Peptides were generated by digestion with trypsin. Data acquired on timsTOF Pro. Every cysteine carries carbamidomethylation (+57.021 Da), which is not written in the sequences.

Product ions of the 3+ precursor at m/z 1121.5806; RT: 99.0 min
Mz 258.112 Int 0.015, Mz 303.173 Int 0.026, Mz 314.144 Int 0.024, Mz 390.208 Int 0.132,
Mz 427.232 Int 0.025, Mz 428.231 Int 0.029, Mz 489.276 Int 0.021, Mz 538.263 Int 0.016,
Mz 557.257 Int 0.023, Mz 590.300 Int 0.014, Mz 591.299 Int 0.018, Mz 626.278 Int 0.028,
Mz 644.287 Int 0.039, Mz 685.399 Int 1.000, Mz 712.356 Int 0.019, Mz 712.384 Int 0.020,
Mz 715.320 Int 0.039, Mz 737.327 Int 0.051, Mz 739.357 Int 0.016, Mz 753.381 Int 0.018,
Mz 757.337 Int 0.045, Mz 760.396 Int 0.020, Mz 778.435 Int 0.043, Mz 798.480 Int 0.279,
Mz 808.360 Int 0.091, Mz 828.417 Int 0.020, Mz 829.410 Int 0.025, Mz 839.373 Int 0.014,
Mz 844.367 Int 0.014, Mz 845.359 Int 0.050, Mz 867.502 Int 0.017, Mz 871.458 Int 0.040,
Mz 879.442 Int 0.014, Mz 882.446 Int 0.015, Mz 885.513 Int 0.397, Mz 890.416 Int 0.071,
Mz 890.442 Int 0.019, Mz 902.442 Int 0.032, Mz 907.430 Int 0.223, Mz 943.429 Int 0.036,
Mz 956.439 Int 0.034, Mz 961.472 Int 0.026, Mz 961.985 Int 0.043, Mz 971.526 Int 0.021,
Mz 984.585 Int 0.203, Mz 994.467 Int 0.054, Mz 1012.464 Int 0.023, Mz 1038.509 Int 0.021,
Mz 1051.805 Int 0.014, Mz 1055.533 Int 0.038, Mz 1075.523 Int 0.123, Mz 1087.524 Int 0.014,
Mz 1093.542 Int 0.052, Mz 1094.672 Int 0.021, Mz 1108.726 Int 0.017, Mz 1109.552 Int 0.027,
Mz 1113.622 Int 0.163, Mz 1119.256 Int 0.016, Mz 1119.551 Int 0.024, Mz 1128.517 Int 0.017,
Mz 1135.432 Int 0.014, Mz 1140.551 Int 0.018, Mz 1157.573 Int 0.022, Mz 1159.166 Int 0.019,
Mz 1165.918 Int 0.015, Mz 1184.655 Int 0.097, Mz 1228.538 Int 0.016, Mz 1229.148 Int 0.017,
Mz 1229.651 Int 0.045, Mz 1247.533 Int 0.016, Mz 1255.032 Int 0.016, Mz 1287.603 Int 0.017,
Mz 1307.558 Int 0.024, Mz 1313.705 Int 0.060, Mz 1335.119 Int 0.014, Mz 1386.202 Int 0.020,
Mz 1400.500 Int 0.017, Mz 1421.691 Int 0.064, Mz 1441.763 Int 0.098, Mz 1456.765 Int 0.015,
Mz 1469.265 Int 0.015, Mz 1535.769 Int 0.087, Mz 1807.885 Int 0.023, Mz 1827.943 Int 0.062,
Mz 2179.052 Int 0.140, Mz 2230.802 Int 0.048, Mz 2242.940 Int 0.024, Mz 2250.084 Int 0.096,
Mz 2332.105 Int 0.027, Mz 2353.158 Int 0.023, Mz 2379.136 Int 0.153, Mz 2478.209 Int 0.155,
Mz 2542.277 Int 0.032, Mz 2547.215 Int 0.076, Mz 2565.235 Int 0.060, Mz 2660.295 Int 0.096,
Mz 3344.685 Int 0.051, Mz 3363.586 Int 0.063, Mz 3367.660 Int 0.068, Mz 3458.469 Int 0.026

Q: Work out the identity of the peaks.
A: [(303.173, "y2"), (390.208, "y3"), (489.276, "y4"), (685.399, "y6"), (798.480, "y7"), (885.513, "y8"), (984.585, "y9"), (1113.622, "y10"), (1184.655, "y11"), (1313.705, "y12"), (1441.763, "y13"), (1827.943, "y17"), (314.144, "b3"), (427.232, "b4"), (590.300, "b5"), (737.327, "b6"), (808.360, "b7"), (907.430, "b8"), (994.467, "b9"), (1093.542, "b10"), (1535.769, "b14"), (2179.052, "b20"), (2250.084, "b21"), (2379.136, "b22"), (2478.209, "b23"), (2565.235, "b24"), (867.502, "y8-H2O"), (712.384, "y13-H2O^2+"), (890.416, "b8-NH3"), (1075.523, "b10-H2O"), (2547.215, "b24-H2O"), (2660.295, "b25-H2O"), (879.442, "a8")]

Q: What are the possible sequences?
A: NAQLYM[+15.9949]AVSVTDIISGELQEAEVSLPVVSQR
Assignment confidence: confident, 99%

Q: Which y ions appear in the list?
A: y2, y3, y4, y6, y7, y8, y9, y10, y11, y12, y13 and y17.

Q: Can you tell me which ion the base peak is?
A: The signal at m/z 685.399 is annotated y6: the last 6 residues (PVVSQR), charge 1+.

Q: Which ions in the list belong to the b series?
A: b3, b4, b5, b6, b7, b8, b9, b10, b14, b20, b21, b22, b23 and b24.